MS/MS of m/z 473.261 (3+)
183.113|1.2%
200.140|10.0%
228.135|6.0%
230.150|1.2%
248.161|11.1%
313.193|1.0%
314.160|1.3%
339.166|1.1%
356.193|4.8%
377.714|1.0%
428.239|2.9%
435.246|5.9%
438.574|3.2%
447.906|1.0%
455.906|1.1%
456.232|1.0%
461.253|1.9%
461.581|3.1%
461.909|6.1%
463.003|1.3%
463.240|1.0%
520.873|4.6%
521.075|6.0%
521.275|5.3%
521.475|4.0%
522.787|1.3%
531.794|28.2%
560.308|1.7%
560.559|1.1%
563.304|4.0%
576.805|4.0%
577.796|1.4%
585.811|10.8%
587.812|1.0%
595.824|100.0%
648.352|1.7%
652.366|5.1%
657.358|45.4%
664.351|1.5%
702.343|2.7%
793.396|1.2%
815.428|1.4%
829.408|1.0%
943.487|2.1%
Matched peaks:
- 200.140: a2
- 228.135: b2
- 230.150: y2-H2O
- 248.161: y2
- 313.193: b5++
- 339.166: b3-NH3
- 356.193: b3
- 377.714: b6++
- 428.239: b7++
- 435.246: y11+++
- 463.240: b8-NH3++
- 522.787: y9-H2O++
- 531.794: y9++
- 563.304: y5
- 576.805: b10-H2O++
- 585.811: b10++
- 595.824: y10++
- 652.366: y11++
- 664.351: y6
- 793.396: y7
Rank 1: NLQIRETSLDTK (0.99)
Modified residues: none | Chemical formula: C59H104N18O22 | Intensity explained: 67% | Bonds covered: 7 of 11 | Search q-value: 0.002 | From protein: Glial fibrillary acidic protein (GFAP, P14136)

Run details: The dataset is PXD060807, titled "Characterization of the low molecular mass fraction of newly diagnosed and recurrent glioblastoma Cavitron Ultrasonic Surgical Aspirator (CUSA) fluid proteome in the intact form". Sample organism: Homo sapiens. Conditions of this sample: material: CUSA fluid from tumor core; clinical group: recurrent glioblastoma; extract: <10 kDa filtrate, intact peptides (FASP); pooling: pooled across patients. Undigested sample; no protease applied. MS/MS acquired on LTQ Orbitrap Elite.